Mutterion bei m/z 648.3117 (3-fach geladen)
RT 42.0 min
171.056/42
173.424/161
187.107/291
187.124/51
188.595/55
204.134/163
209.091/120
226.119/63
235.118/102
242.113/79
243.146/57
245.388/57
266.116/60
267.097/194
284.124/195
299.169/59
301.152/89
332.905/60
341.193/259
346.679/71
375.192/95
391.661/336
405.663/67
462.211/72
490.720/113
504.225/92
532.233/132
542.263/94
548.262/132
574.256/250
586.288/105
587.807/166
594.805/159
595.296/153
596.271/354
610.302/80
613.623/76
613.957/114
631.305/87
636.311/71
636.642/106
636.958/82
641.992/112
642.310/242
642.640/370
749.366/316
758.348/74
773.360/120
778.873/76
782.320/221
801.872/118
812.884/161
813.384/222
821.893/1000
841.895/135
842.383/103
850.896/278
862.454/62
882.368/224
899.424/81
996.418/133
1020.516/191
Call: NK[+58.0055]PHC[+58.0055]NIGTIGHVDHGK
ID confidence: 40%
Not ruled out: none
Fragment annotation:
171.056/42 "?"
173.424/161 "?"
187.107/291 "y2-17"
187.124/51 "?"
188.595/55 "?"
204.134/163 "y2"
209.091/120 "?"
226.119/63 "?"
235.118/102 "int. PH"
242.113/79 "?"
243.146/57 "?"
245.388/57 "?"
266.116/60 "?"
267.097/194 "?"
284.124/195 "b2-17"
299.169/59 "?"
301.152/89 "b2"
332.905/60 "?"
341.193/259 "y3"
346.679/71 "y6^2"
375.192/95 "y7^2"
391.661/336 "?"
405.663/67 "b6^2"
462.211/72 "b7^2"
490.720/113 "b8^2"
504.225/92 "?"
532.233/132 "b9-18^2"
542.263/94 "?"
548.262/132 "y15^3"
574.256/250 "?"
586.288/105 "?"
587.807/166 "?"
594.805/159 "?"
595.296/153 "?"
596.271/354 "?"
610.302/80 "y16^3"
613.623/76 "?"
613.957/114 "?"
631.305/87 "?"
636.311/71 "?"
636.642/106 "?"
636.958/82 "?"
641.992/112 "?"
642.310/242 "parent-18^3"
642.640/370 "parent-17^3"
749.366/316 "y7"
758.348/74 "?"
773.360/120 "y14^2"
778.873/76 "?"
782.320/221 "?"
801.872/118 "b14^2"
812.884/161 "y15-18^2"
813.384/222 "y15-17^2"
821.893/1000 "y15^2"
841.895/135 "?"
842.383/103 "?"
850.896/278 "?"
862.454/62 "y8"
882.368/224 "?"
899.424/81 "?"
996.418/133 "?"
1020.516/191 "y10"

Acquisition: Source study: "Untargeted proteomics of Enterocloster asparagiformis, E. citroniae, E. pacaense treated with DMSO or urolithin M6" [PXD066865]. The sample: material: cell lysate; treatment: vehicle (DMSO); time: 4 h. Peptides were generated by digestion with trypsin. Acquisition was done on Orbitrap Fusion.